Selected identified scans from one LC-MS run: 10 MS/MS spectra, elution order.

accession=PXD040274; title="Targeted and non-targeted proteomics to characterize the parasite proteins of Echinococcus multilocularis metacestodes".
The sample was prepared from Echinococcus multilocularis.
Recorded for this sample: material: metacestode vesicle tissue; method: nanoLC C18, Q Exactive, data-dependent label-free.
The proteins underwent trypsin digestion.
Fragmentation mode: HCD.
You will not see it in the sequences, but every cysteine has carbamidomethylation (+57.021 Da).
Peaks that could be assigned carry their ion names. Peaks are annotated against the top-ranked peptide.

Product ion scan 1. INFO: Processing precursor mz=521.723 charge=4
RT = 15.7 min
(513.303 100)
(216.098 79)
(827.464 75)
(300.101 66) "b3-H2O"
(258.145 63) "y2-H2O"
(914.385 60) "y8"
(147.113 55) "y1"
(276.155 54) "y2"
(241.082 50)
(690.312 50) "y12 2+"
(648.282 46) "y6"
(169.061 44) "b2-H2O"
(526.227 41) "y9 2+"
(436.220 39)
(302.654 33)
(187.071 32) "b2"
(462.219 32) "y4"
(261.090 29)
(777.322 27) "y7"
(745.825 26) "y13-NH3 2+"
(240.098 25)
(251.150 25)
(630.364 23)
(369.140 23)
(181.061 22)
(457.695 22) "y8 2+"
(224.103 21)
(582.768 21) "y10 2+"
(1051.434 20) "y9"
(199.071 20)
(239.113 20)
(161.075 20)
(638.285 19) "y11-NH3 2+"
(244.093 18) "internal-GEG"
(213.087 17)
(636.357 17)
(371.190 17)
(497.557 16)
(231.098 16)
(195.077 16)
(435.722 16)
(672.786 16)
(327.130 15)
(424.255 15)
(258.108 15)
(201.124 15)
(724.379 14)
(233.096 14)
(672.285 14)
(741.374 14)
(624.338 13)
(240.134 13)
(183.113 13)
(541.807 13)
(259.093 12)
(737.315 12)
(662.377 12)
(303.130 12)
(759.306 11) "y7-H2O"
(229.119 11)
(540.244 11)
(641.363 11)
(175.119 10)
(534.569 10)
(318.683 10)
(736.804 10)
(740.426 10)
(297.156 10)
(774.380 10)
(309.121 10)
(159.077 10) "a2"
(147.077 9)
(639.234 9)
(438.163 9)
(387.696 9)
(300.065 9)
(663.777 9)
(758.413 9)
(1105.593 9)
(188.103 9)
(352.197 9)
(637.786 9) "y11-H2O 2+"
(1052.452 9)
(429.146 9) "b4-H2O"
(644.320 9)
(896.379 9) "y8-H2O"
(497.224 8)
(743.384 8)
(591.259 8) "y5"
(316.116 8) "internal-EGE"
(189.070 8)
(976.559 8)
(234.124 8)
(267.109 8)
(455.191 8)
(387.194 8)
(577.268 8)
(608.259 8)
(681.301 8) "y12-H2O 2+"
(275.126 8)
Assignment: EGMEEQSQLHHEGEGEEK via the M+1 peak
How sure: 99%
Monoisotopic mass: 2081.8596 Da
Source protein: Expressed conserved protein (EmuJ_000907000, A0A068YDP8)
Position in protein: 120-137
Neutral mass: 2082.863 Da (M+1 peak)

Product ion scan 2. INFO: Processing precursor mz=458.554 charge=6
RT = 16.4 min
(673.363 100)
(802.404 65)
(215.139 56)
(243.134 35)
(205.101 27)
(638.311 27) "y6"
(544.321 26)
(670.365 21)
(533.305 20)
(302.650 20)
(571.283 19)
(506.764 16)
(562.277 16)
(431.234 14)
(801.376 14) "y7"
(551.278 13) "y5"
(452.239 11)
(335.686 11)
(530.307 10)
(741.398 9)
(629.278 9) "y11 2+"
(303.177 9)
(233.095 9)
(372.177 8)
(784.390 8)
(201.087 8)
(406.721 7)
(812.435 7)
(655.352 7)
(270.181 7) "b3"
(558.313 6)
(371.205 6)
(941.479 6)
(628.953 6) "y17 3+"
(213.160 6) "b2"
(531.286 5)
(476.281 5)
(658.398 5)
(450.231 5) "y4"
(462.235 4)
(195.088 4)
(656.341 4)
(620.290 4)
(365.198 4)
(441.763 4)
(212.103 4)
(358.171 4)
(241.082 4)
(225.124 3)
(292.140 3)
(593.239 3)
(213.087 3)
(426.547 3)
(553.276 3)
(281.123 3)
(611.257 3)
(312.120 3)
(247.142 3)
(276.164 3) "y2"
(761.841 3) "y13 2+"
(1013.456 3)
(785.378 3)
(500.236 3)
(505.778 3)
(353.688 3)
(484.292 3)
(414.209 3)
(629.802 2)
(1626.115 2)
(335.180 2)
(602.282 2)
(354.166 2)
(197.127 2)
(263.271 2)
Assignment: VLGPGSGPGHPAGHHQMTSHYSTSSTR via the M+3 peak
How sure: 90%
Monoisotopic mass: 2742.2681 Da
Source protein: Major egg antigen p40 (EmuJ_000236400, A0A087W1D6)
Position in protein: 153-179
Neutral mass: 2745.280 Da (M+3 peak)

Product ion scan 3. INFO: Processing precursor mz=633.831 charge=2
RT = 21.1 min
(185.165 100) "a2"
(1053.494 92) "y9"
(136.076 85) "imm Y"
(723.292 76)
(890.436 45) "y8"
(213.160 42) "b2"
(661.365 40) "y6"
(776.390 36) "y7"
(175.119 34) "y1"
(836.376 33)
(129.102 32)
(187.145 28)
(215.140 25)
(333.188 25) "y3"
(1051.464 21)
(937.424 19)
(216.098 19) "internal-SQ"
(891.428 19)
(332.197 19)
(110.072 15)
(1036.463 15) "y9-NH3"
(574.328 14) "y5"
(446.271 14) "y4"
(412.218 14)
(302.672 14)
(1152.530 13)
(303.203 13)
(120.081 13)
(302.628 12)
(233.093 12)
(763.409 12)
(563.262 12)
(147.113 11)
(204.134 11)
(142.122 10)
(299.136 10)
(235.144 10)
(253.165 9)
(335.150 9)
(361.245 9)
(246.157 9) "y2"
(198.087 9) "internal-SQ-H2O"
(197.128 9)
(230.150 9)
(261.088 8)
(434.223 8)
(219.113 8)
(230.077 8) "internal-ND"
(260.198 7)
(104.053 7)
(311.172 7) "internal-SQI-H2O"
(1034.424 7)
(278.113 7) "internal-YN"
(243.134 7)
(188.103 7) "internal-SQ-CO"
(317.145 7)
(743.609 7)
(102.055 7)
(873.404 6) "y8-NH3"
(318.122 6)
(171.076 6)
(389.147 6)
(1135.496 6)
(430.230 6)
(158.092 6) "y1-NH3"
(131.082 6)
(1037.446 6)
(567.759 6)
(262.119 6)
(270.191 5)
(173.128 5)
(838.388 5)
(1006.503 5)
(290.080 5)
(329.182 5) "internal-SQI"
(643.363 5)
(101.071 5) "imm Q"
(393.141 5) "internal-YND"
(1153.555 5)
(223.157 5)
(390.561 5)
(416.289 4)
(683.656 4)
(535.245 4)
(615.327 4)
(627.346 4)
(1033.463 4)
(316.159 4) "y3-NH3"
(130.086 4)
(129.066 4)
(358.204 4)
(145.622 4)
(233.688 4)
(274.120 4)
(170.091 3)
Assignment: IVYNDSQISAR via the M+1 peak
How sure: 99%
Monoisotopic mass: 1264.6412 Da
Source protein: Enhancer of zeste 1 ENX 2 (EmuJ_000439300, A0A068Y238)
Position in protein: 330-340
Neutral mass: 1265.647 Da (M+1 peak)

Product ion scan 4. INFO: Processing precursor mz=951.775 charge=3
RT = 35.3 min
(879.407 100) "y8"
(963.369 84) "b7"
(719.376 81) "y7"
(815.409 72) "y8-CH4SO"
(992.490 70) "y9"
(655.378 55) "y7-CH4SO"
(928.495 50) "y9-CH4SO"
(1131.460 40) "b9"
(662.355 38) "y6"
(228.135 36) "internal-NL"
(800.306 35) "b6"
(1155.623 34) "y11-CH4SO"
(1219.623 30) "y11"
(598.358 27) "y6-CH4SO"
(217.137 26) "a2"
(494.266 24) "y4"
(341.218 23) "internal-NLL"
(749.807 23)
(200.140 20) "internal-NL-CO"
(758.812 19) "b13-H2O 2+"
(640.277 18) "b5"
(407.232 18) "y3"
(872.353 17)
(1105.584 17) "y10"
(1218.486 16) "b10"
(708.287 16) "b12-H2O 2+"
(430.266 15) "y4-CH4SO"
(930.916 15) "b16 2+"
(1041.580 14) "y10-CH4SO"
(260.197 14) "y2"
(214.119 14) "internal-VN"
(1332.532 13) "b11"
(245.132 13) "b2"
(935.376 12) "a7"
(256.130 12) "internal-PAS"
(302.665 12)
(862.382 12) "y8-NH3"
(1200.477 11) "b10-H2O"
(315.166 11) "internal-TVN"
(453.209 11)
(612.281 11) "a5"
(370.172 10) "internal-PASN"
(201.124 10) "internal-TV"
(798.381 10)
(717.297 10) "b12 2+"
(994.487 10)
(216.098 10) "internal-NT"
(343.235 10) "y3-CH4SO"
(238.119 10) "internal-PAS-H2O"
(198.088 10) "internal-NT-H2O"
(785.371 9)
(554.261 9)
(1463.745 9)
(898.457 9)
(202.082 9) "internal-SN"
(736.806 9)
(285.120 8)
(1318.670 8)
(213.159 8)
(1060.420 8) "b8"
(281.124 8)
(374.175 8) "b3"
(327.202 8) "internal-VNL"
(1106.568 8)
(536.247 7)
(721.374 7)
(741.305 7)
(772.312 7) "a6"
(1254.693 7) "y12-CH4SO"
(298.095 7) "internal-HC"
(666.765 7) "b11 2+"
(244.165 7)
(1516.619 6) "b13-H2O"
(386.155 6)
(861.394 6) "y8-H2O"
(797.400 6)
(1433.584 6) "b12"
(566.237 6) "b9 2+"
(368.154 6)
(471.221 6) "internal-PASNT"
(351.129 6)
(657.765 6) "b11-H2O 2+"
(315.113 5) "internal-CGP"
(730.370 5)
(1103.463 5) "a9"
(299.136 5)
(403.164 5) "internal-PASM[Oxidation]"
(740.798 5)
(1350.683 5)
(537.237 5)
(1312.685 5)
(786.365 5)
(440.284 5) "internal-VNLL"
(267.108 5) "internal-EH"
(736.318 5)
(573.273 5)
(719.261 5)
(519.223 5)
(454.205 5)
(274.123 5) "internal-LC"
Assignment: MLEEHCYPASNTTVNLLCGPASM[Oxidation]LK via the M+1 peak
How sure: 99%
Monoisotopic mass: 2851.3013 Da
Source protein: NADH cytochrome b5 reductase 3 (EmuJ_000865900, A0A068YCN9)
Position in protein: 284-308
Neutral mass: 2852.303 Da (M+1 peak)

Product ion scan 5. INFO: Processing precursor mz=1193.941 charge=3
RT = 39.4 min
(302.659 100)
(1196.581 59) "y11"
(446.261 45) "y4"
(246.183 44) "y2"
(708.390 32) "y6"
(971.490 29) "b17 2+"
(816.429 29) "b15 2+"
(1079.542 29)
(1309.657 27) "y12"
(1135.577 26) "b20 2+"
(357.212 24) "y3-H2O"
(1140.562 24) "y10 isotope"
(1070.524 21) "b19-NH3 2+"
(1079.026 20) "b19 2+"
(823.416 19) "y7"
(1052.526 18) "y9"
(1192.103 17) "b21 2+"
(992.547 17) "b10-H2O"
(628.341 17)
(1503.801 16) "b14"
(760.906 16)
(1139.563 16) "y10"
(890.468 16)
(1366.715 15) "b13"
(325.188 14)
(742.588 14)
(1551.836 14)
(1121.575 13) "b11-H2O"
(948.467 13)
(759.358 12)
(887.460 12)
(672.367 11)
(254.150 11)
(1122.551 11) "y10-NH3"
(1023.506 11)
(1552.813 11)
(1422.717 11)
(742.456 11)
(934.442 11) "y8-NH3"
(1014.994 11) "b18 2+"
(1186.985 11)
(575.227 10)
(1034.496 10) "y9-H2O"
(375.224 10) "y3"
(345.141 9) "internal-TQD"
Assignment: LIGTASTTKHENLHQFYSQLIGSTQDYVAEVK via the M+1 peak
How sure: 90%
Monoisotopic mass: 3577.8053 Da
Source protein: Synaptic vesicle membrane protein VAT 1 (EmuJ_000935200, A0A068YH49)
Position in protein: 228-259
Neutral mass: 3578.801 Da (M+1 peak)

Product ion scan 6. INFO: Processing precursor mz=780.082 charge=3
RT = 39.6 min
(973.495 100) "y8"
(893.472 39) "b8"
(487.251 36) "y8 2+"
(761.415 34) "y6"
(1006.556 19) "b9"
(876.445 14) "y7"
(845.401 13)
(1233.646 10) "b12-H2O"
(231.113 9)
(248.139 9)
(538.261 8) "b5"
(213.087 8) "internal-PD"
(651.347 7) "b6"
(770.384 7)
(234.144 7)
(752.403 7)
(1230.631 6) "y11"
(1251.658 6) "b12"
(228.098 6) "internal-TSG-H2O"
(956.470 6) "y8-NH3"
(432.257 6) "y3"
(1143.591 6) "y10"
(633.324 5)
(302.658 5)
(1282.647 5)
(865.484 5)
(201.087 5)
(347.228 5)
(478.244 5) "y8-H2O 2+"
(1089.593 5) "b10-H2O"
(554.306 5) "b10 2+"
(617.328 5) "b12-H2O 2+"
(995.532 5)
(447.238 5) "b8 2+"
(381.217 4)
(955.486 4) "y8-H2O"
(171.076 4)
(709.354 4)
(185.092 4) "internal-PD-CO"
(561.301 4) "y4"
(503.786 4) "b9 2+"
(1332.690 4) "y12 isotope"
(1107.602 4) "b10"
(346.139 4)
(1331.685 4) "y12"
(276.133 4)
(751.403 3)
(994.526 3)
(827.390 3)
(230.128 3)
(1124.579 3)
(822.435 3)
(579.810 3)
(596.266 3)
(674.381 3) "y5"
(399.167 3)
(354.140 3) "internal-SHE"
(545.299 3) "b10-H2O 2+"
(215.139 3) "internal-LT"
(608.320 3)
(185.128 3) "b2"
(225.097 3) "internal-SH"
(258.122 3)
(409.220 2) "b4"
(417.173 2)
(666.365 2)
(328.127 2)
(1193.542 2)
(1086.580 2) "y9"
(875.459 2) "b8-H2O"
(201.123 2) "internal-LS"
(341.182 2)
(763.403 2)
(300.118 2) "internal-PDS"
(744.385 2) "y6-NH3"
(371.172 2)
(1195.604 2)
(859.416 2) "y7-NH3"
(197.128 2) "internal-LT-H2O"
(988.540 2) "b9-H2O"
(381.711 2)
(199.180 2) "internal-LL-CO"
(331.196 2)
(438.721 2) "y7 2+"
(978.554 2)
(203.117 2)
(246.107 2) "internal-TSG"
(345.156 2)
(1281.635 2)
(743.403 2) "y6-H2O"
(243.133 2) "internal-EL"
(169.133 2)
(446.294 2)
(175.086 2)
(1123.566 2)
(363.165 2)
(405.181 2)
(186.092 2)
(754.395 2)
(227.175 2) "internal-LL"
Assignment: ALSHELELLTSGIPDSLEREK via the M+1 peak
How sure: 99%
Monoisotopic mass: 2336.2224 Da
Source protein: UTP--glucose-1-phosphate uridylyltransferase (EmuJ_000843500, A0A068Y7S5)
Position in protein: 15-35
Neutral mass: 2337.224 Da (M+1 peak)

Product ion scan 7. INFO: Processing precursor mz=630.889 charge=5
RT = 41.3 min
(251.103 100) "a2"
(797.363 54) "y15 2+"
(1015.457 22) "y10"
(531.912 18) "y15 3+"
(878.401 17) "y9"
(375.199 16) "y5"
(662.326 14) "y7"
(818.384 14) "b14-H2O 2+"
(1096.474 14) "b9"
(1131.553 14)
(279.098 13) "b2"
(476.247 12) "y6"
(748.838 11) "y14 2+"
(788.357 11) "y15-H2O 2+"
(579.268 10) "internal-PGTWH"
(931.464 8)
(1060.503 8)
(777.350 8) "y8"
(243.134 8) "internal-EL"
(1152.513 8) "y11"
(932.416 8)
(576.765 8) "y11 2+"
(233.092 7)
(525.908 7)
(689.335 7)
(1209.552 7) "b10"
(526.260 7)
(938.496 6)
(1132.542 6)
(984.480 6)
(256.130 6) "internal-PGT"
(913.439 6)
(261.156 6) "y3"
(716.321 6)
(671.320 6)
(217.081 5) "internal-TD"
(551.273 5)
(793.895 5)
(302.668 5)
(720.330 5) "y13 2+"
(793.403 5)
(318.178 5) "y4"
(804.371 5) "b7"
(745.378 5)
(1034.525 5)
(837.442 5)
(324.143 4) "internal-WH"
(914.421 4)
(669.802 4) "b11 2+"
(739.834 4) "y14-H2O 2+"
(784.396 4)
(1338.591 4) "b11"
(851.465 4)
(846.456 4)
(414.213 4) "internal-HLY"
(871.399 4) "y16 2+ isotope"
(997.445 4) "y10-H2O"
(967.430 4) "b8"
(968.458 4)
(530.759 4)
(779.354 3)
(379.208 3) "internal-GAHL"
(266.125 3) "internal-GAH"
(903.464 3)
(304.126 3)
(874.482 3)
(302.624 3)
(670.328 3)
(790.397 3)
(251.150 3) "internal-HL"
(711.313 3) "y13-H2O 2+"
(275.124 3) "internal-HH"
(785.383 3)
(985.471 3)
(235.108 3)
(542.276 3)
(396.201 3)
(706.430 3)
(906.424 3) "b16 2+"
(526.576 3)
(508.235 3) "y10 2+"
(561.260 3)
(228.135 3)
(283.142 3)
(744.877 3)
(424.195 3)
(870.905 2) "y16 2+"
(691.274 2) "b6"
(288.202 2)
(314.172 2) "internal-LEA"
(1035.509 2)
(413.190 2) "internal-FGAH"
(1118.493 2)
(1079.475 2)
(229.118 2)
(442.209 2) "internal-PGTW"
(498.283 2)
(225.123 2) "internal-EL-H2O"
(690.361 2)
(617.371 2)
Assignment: DYFGAHLYELEAFPGTWHHTDWTGGGGK via the M+1 peak
How sure: 99%
Monoisotopic mass: 3148.4104 Da
Source protein: 6-phosphogluconate dehydrogenase, decarboxylating (EmuJ_000846400, A0A068Y8L0)
Position in protein: 458-485
Neutral mass: 3149.409 Da (M+1 peak)

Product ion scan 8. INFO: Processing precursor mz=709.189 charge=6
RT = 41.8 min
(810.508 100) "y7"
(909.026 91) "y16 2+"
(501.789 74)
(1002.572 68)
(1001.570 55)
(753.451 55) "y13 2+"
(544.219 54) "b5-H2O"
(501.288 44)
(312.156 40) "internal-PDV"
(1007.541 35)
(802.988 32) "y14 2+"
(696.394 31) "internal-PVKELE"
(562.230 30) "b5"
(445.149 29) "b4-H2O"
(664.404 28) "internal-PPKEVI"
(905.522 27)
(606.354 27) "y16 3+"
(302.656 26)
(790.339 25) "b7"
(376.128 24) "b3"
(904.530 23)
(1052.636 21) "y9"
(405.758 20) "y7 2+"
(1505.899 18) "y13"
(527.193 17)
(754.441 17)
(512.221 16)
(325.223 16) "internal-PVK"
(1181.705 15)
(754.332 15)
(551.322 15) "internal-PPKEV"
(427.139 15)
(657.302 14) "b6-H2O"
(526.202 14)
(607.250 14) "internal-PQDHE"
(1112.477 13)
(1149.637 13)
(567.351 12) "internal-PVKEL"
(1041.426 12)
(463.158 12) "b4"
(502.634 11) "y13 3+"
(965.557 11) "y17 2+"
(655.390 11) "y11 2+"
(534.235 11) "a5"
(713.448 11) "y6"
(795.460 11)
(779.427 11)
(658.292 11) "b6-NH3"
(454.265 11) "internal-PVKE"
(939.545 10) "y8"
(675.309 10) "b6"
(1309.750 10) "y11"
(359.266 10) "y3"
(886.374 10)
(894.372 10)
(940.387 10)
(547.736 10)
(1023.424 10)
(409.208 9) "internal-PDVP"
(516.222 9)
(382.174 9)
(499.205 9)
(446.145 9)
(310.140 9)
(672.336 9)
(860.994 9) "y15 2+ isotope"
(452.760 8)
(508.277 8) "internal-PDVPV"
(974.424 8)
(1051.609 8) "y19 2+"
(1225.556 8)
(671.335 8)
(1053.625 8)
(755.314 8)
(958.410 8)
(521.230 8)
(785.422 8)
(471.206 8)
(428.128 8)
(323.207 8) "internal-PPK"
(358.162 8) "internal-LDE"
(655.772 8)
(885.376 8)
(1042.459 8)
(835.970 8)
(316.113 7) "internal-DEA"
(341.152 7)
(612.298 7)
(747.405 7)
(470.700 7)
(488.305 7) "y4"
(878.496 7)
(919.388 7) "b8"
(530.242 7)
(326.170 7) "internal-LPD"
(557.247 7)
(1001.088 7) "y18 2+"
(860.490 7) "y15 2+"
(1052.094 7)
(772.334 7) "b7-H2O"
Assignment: CNTSVLDEADTPQDHEFWTALPDVPVKELEPPKEVIK via the M+3 peak
How sure: 98%
Monoisotopic mass: 4246.0780 Da
Neutral mass: 4249.090 Da (M+3 peak)

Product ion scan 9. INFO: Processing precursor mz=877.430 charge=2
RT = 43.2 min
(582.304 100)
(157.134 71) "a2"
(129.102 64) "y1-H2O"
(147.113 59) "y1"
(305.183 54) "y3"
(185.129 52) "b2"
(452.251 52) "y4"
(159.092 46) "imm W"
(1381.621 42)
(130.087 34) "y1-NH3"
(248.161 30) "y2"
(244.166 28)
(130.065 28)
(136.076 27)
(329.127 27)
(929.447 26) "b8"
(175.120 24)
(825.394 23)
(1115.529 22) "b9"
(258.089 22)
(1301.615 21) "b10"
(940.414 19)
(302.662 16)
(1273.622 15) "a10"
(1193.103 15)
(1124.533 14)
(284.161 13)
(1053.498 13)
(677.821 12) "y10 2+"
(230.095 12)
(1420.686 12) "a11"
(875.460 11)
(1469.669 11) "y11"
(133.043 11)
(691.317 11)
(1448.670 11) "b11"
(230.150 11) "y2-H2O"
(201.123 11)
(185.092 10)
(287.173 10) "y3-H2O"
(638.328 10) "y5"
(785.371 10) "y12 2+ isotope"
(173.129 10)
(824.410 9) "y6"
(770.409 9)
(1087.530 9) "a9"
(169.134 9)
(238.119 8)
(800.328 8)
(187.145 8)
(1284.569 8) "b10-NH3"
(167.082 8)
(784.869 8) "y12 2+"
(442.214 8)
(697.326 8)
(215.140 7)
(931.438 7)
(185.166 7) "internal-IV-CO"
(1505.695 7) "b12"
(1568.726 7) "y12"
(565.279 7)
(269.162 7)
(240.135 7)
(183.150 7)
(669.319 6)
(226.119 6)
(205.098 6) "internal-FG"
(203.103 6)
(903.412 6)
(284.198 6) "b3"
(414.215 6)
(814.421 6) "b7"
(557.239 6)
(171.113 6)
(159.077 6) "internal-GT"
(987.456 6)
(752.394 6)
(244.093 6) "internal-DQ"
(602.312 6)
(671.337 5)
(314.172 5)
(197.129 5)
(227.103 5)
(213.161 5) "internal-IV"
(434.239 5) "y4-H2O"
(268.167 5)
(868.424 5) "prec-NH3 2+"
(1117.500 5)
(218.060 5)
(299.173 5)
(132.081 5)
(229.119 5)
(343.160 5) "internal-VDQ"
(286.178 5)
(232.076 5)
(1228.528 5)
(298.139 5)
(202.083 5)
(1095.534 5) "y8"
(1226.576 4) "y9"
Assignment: AIVDQMRDWWFGTK via the M+1 peak
How sure: 99%
Monoisotopic mass: 1751.8454 Da
Source protein: Malate dehydrogenase, cytoplasmic (EmuJ_000417100, A0A068Y451)
Position in protein: 249-262
Neutral mass: 1752.845 Da (M+1 peak)

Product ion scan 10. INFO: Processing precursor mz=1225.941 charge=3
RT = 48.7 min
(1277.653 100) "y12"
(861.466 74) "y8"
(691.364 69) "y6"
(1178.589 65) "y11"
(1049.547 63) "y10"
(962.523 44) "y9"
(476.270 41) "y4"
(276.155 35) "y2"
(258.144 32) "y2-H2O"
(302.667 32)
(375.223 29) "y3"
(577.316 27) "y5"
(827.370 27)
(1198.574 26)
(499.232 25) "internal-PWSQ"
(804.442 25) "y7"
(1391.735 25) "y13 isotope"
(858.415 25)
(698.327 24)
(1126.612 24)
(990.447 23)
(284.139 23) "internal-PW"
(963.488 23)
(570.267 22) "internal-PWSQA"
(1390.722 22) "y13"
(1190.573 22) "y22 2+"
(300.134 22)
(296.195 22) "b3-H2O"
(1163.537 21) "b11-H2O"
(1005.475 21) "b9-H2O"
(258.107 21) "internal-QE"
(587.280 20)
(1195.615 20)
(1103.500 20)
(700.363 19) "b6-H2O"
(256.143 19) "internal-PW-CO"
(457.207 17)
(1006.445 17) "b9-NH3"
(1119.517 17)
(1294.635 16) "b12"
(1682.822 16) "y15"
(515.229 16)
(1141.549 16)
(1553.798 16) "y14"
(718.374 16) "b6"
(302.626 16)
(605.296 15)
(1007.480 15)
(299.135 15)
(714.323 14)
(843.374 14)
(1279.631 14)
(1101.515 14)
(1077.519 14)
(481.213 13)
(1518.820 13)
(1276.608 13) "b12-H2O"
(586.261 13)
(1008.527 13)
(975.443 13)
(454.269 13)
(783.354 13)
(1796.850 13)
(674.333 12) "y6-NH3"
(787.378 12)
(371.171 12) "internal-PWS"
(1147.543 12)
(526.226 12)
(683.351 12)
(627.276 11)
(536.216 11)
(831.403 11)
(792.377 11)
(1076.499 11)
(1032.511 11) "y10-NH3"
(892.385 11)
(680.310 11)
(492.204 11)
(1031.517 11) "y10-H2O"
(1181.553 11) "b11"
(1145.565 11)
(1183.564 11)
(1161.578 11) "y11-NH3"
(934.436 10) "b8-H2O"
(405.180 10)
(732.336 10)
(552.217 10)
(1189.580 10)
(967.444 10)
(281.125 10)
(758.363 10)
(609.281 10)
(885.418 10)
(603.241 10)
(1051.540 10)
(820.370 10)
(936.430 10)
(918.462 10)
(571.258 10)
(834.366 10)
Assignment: ITVFQEM[Oxidation]SASAIPWSQAGAEYIVESTGINTTVEK via the M+2 peak
How sure: 99%
Monoisotopic mass: 3672.7869 Da
Source protein: Glyceraldehyde-3-phosphate dehydrogenase (EmuJ_000254600, A0A087W2E9)
Position in protein: 73-106
Neutral mass: 3674.801 Da (M+2 peak)